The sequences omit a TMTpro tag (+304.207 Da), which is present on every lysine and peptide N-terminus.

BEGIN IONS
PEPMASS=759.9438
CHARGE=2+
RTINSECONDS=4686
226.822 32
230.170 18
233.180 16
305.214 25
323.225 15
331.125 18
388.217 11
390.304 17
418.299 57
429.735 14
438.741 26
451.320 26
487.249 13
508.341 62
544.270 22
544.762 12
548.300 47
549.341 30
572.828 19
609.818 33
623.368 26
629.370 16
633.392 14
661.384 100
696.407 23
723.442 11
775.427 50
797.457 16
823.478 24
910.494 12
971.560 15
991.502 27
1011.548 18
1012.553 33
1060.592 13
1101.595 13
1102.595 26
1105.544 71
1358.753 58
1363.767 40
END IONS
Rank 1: LMFTVDGK
Chance of being right: 0.99
Other possibilities: none close
Modifications: only the fixed ones; Calculated mass: 1517.8773 Da; Organism: Bdellovibrio bacteriovorus; Measured neutral mass: 1517.873 Da
Matched peaks: 305.214 (whole tag), 390.304 (a1), 418.299 (b1), 451.320 (y1), 508.341 (y2), 549.341 (b2), 623.368 (y3), 696.407 (b3), 797.457 (b4), 823.478 (y5), 1011.548 (b6), 1101.595 (y7)

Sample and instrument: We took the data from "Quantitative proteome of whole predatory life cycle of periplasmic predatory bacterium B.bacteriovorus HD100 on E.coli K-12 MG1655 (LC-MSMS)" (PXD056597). The sample material stems from Bdellovibrio bacteriovorus HD100. Recorded for this sample: strain: HD100 and K-12 MG1655; material: cell pellet; genotype: wild type; medium: Ca/HEPES buffer. The digest was prepared with trypsin. Instrument: Orbitrap Fusion Lumos.